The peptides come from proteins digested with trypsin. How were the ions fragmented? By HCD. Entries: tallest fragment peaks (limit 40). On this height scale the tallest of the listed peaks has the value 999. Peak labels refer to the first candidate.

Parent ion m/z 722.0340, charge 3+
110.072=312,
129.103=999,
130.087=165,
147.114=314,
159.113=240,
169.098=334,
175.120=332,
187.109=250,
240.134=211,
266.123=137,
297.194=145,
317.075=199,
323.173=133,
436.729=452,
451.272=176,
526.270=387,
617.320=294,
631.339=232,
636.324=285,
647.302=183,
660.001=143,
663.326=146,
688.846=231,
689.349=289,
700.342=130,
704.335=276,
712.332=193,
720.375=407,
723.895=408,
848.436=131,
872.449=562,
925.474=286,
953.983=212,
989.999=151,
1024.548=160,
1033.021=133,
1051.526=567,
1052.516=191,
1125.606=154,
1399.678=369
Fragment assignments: y1-H2O+ (129.103), y1-NH3+ (130.087), y1+ (147.114), a2+ (159.113), b2-H2O+ (169.098), b2+ (187.109), b3-H2O+ (240.134), internal-PAK (297.194), internal-PGPA (323.173), y7++ (436.729), y18+++ (636.324), y5+ (647.302), y19+++ (660.001), y12++ (700.342), y15++ (848.436), y7+ (872.449), y17++ (925.474), y18++ (953.983), y20++ (1033.021), y12+ (1399.678)
Possible peptides:
* VSAGPGPAKPETAEPKEEQNK: high, 90%
Error: -0.3 ppm; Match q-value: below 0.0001